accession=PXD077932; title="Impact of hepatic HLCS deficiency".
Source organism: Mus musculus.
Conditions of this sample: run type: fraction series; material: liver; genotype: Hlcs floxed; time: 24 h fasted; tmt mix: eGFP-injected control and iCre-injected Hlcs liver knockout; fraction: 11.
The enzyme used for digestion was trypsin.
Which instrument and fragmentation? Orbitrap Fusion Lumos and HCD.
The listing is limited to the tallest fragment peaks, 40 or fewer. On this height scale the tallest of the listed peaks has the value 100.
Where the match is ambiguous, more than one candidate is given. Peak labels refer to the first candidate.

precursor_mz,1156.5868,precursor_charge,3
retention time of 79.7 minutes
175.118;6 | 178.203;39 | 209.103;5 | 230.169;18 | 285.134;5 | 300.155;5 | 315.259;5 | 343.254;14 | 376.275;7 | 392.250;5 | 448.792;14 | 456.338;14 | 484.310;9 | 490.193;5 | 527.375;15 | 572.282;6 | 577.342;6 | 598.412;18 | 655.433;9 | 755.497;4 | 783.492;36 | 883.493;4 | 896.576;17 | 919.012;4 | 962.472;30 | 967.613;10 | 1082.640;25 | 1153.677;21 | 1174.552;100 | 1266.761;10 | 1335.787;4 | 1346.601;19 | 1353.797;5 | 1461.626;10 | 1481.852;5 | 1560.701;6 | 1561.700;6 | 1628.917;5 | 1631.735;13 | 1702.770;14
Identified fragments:
* 175.118 = y1
* 209.103 = HA internal
* 230.169 = cleaved tag
* 285.134 = FH internal
* 300.155 = LAD internal
* 315.259 = a1
* 343.254 = b1
* 456.338 = b2
* 490.193 = PDNY internal
* 527.375 = b3
* 572.282 = y4
* 598.412 = b4
* 655.433 = b5
* 755.497 = a6
* 783.492 = b6
* 883.493 = b15²⁺
* 896.576 = b7
* 919.012 = b16²⁺
* 962.472 = y7
* 967.613 = b8
* 1082.640 = b9
* 1153.677 = b10
* 1174.552 = y9
* 1266.761 = b11
* 1335.787 = b12-H2O
* 1346.601 = y11
* 1353.797 = b12
* 1461.626 = y12
* 1481.852 = b13
* 1560.701 = y13
* 1561.700 = y13 13C
* 1628.917 = b14
* 1631.735 = y14
* 1702.770 = y15
Candidates:
  [TMT6plex]-LLAAGQLADALSQFHAAVDGDPDNYIAYYR - 99%
Modifications: a TMT 6/10/11-plex tag on the N-terminus
Formula: C154[13C]4H236N39[15N]O48
Precursor error: +0.7 ppm
Matched intensity: 86%
Cleavages seen: 23 of 29
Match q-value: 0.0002
From protein: DnaJ homolog subfamily C member 3 (Dnajc3, Q91YW3)
Protein's organism: Mus musculus
Precursor neutral mass: 3466.739 Da
Residues the ladder does not order: G20-D21, P22-D23, N24-I26, A27-Y29